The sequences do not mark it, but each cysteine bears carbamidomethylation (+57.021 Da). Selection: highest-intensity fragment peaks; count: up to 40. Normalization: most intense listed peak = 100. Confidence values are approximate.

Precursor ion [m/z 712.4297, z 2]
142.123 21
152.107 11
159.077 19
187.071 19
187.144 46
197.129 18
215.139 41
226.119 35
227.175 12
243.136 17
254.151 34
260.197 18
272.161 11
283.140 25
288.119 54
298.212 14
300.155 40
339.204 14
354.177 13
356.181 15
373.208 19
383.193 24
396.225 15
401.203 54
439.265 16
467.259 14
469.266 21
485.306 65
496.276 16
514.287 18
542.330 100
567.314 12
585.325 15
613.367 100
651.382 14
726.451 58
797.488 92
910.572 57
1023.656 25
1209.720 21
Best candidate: LTGELLALAGPQLK
Assignment confidence: confident
Mods: none
Formula: C65H114N16O19
Theoretical neutral mass: 1422.8446 Da
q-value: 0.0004
Observed mass: 1422.845 Da
Ions assigned:
260.197,y2
485.306,y4
542.330,y5
613.367,y6
726.451,y7
797.488,y8
910.572,y9
1023.656,y10
1209.720,y12
215.139,b2
272.161,b3
401.203,b4
514.287,b5
197.129,b2-H2O
254.151,b3-H2O
383.193,b4-H2O
496.276,b5-H2O
187.144,a2
373.208,a4
159.077,internal TG
187.071,internal GE
226.119,internal PQ
227.175,internal LL
243.136,internal EL
283.140,internal GPQ
288.119,internal TGE
298.212,internal LLA
300.155,internal GEL
339.204,internal PQL
354.177,internal AGPQ
396.225,internal GPQL

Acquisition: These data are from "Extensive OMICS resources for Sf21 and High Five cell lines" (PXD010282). Organisms in this study: Spodoptera frugiperda and Trichoplusia ni. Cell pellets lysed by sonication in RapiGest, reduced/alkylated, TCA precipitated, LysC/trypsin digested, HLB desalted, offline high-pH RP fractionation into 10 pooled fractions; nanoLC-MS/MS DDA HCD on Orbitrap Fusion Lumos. Sample details: strain: Sf21; material: cells; extract: tryptic peptides, high pH reversed-phase prefractionated; method: MaxQuant Andromeda peak list, HCD FTMS. Protease for the digest: trypsin. Where isotope peaks gave a fragment's charge, it was converted to its singly charged m/z.